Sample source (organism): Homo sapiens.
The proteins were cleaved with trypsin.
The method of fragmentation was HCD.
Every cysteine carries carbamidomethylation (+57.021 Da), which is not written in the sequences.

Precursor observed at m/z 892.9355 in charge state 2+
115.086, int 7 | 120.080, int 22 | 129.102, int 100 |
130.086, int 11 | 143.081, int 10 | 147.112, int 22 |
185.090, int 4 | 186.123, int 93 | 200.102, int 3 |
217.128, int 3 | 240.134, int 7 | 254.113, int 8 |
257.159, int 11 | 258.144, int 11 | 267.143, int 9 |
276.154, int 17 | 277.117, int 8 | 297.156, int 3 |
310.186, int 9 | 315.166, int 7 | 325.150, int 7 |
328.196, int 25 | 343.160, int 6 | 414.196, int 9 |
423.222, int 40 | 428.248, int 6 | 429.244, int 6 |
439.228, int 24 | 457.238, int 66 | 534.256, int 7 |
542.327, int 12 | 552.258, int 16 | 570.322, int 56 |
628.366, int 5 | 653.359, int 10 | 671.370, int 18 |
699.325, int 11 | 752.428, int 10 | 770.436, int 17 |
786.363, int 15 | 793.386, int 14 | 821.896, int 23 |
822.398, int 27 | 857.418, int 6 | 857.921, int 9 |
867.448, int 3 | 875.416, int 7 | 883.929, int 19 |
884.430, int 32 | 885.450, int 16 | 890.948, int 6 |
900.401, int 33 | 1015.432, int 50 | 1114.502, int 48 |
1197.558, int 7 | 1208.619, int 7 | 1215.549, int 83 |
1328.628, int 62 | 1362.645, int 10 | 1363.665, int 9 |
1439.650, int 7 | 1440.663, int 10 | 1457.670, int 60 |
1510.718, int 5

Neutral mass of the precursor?
With 1.00728 as the proton mass, (m/z − 1.00728) × 2 = 1783.856 Da.

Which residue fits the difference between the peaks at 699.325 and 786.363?
It works out to 87.038, which fits serine (S) (residue mass 87.032).

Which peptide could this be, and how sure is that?
AAGKELTVDNSFEFEK - 0.99

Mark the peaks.
129.102: y1-H2O; 186.123: internal GK; 1215.549: y10; 457.238: b5; 1328.628: y11; 1457.670: y12; 570.322: b6; 1015.432: y8; 1114.502: y9; 423.222: y3; 900.401: y7; 884.430: p-H2O++ 13C; 822.398: y14++ 13C; 328.196: b4; 439.228: b5-H2O; 821.896: y14++; 120.080: Imm-F; 147.112: y1; 883.929: p-H2O++; 671.370: b7; 276.154: y2; 770.436: b8; 552.258: y4; 786.363: y6; 793.386: y13++; 542.327: a6; 699.325: y5; 257.159: internal AGK; 130.086: y1-NH3; 258.144: y2-H2O; 653.359: b7-H2O; 1440.663: y12-H2O 13C; 752.428: b8-H2O; 1362.645: b13; 143.081: b2; 857.921: y15++ 13C; 310.186: b4-H2O; 277.117: internal FE; 315.166: internal GKE; 1439.650: y12-H2O; 534.256: y4-H2O; 115.086: a2; 857.418: y15++; 429.244: a5; 428.248: internal GKEL; 297.156: internal GKE-H2O; 867.448: b9-H2O; 200.102: b3

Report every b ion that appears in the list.
b2, b3, b4, b5, b6, b7, b8 and b13.